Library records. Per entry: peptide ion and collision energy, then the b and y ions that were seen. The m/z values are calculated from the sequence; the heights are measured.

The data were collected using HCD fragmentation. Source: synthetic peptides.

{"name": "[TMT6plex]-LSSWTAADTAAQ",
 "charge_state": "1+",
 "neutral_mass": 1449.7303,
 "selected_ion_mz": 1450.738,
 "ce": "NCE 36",
 "mz": [147.076, 218.114, 343.254, 430.286, 517.318, 703.398, 804.445, 875.482, 946.520, 1061.547, 1162.594, 1233.631],
 "ab": [4, 6, 64, 68, 100, 70, 83, 54, 33, 94, 23, 13],
 "annotation": ["y1", "y2", "b1", "b2", "b3", "b4", "b5", "b6", "b7", "b8", "b9", "b10"]}

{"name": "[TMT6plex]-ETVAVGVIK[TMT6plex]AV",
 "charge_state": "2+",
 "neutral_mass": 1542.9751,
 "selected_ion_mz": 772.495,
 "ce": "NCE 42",
 "mz": [359.213, 460.260, 542.868, 546.381, 559.329, 630.366, 659.465, 678.437, 713.955, 729.434, 758.534, 786.456, 815.555, 885.524, 914.624, 985.661, 998.608, 1084.729, 1185.777],
 "ab": [72, 86, 2, 45, 68, 100, 29, 18, 4, 41, 8, 59, 34, 34, 12, 14, 12, 3, 5],
 "annotation": ["b1", "b2", "y9++", "y3", "b3", "b4", "y4", "b9++", "b10++", "b5", "y5", "b6", "y6", "b7", "y7", "y8", "b8", "y9", "y10"]}

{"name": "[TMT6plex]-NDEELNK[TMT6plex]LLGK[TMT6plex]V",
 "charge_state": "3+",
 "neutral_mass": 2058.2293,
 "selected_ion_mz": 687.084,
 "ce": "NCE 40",
 "mz": [344.213, 459.240, 475.344, 532.366, 558.399, 588.283, 615.421, 645.450, 651.359, 671.963, 707.901, 717.325, 736.484, 758.534, 764.443, 792.953, 801.006, 830.409, 858.519],
 "ab": [41, 100, 24, 100, 18, 35, 18, 76, 76, 24, 59, 53, 12, 41, 35, 12, 24, 24, 12],
 "annotation": ["b1", "b2", "y2", "y3", "y6++", "b3", "y7++", "y4", "b7++", "y8++", "b8++", "b4", "y9++", "y5", "b9++", "b10++", "y10++", "b5", "y11++"]}

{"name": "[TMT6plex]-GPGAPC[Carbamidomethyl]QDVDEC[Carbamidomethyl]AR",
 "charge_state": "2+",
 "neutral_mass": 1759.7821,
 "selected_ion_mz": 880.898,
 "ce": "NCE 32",
 "mz": [175.119, 246.156, 287.192, 384.244, 406.187, 441.266, 512.303, 535.229, 625.250, 650.256, 737.806, 749.325, 769.386, 864.352, 897.445, 992.410, 1012.472, 1111.540, 1152.441, 1226.567, 1249.494, 1320.531, 1355.610, 1377.552, 1474.605, 1515.641, 1586.678],
 "ab": [25, 3, 42, 3, 20, 16, 100, 92, 11, 9, 22, 66, 8, 8, 9, 6, 61, 12, 5, 59, 72, 6, 12, 6, 28, 5, 12],
 "annotation": ["y1", "y2", "b1", "b2", "y3", "b3", "b4", "y4", "y10++", "y5", "y13++", "y6", "b6", "y7", "b7", "y8", "b8", "b9", "y9", "b10", "y10", "y11", "b11", "y12", "y13", "b12", "b13"]}

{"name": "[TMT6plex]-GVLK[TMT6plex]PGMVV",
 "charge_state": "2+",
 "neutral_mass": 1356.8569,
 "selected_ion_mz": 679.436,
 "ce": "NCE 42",
 "mz": [118.086, 217.155, 287.192, 386.260, 428.805, 477.331, 499.344, 502.269, 505.842, 571.362, 620.896, 856.602, 859.527, 972.611],
 "ab": [1, 5, 41, 100, 78, 4, 79, 21, 66, 72, 13, 11, 18, 6],
 "annotation": ["y1", "y2", "b1", "b2", "b4++", "b5++", "b3", "y5", "b6++", "b7++", "b8++", "b4", "y6", "y7"]}

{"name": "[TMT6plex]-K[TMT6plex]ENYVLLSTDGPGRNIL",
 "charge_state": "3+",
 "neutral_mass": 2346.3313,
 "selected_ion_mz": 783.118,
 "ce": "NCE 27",
 "mz": [132.102, 245.186, 294.218, 358.739, 415.760, 497.292, 546.826, 587.428, 603.368, 659.910, 669.404, 703.426, 726.426, 753.950, 811.464, 839.974, 841.453, 942.500, 995.062, 1029.532, 1052.084, 1092.645, 1142.616, 1205.729, 1255.700, 1354.769],
 "ab": [1, 2, 1, 7, 8, 26, 58, 1, 74, 61, 9, 20, 92, 4, 100, 8, 10, 12, 2, 23, 3, 5, 12, 2, 11, 2],
 "annotation": ["y1", "y2", "b1++", "b2++", "b3++", "b4++", "b5++", "b1", "b6++", "b7++", "y6", "b8++", "y7", "b9++", "b10++", "b11++", "y8", "y9", "b14++", "y10", "b15++", "b5", "y11", "b6", "y12", "y13"]}

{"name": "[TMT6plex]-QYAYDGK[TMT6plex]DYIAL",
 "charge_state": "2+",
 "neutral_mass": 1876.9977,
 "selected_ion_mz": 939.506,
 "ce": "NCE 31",
 "mz": [358.229, 521.292, 592.329, 642.853, 700.367, 755.393, 781.898, 838.440, 870.419, 873.959, 1008.593, 1123.620, 1286.683, 1357.720, 1520.783],
 "ab": [26, 16, 14, 11, 100, 8, 64, 87, 46, 73, 35, 5, 9, 7, 12],
 "annotation": ["b1", "b2", "b3", "b7++", "b8++", "b4", "b9++", "b10++", "b5", "b11++", "y7", "y8", "y9", "y10", "y11"]}

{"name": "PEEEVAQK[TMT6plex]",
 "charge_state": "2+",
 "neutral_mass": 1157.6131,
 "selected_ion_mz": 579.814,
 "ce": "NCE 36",
 "mz": [227.103, 356.145, 376.276, 485.188, 504.334, 575.371, 584.256, 674.440, 803.482, 932.525, 1061.568],
 "ab": [55, 34, 37, 39, 44, 100, 9, 33, 17, 24, 7],
 "annotation": ["b2", "b3", "y1", "b4", "y2", "y3", "b5", "y4", "y5", "y6", "y7"]}

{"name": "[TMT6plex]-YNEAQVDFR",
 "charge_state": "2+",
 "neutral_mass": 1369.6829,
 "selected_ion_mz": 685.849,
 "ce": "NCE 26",
 "mz": [175.119, 322.187, 393.234, 507.276, 636.319, 707.356, 735.378, 835.415, 934.483, 978.464, 1049.510, 1196.578],
 "ab": [4, 100, 4, 2, 6, 4, 4, 5, 4, 3, 69, 2],
 "annotation": ["y1", "y2", "b1", "b2", "b3", "b4", "y6", "b5", "b6", "y8", "b7", "b8"]}

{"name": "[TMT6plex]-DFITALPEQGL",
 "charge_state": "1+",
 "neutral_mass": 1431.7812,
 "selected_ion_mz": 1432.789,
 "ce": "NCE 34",
 "mz": [317.182, 345.197, 492.266, 543.277, 605.350, 656.361, 706.397, 777.434, 890.518, 1116.614, 1244.672],
 "ab": [3, 16, 29, 11, 32, 4, 52, 100, 48, 2, 1],
 "annotation": ["y3", "b1", "b2", "y5", "b3", "y6", "b4", "b5", "b6", "b8", "b9"]}

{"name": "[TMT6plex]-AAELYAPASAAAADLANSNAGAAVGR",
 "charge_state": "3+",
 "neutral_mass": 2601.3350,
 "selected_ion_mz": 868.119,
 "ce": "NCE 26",
 "mz": [175.119, 232.140, 331.209, 402.246, 530.305, 614.371, 715.385, 777.434, 802.417, 848.472, 916.460, 987.497, 1016.561, 1100.581, 1174.631, 1215.608, 1286.645],
 "ab": [4, 36, 13, 14, 16, 6, 14, 29, 16, 100, 39, 34, 9, 14, 8, 19, 13],
 "annotation": ["y1", "y2", "y3", "y4", "y6", "b4", "y8", "b5", "y9", "b6", "y10", "y11", "b8", "y12", "b10", "y13", "y14"]}

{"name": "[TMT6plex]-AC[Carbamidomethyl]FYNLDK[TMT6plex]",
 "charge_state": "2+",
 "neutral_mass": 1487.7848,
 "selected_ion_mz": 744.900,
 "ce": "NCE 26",
 "mz": [301.207, 376.276, 461.238, 491.303, 604.387, 608.306, 718.430, 771.370, 881.493, 885.413, 998.497, 1028.561, 1113.524, 1188.592],
 "ab": [15, 100, 4, 11, 4, 11, 7, 15, 6, 6, 5, 6, 99, 18],
 "annotation": ["b1", "y1", "b2", "y2", "y3", "b3", "y4", "b4", "y5", "b5", "b6", "y6", "b7", "y7"]}

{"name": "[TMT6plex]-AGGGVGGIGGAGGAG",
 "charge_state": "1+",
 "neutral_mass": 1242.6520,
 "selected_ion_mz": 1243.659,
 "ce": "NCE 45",
 "mz": [147.076, 261.119, 301.207, 358.229, 415.250, 472.272, 571.340, 628.362, 685.383, 798.467, 855.489, 912.510],
 "ab": [6, 2, 59, 39, 62, 100, 29, 52, 35, 5, 4, 2],
 "annotation": ["y2", "y4", "b1", "b2", "b3", "b4", "b5", "b6", "b7", "b8", "b9", "b10"]}

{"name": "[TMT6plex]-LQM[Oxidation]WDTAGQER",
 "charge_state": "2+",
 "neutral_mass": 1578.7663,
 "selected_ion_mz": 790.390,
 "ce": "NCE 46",
 "mz": [175.119, 304.162, 343.254, 432.220, 471.313, 489.242, 560.279, 618.348, 661.326, 776.353, 919.455, 962.433],
 "ab": [90, 13, 100, 6, 83, 18, 64, 8, 86, 11, 2, 9],
 "annotation": ["y1", "y2", "b1", "y3", "b2", "y4", "y5", "b3", "y6", "y7", "b5", "y8"]}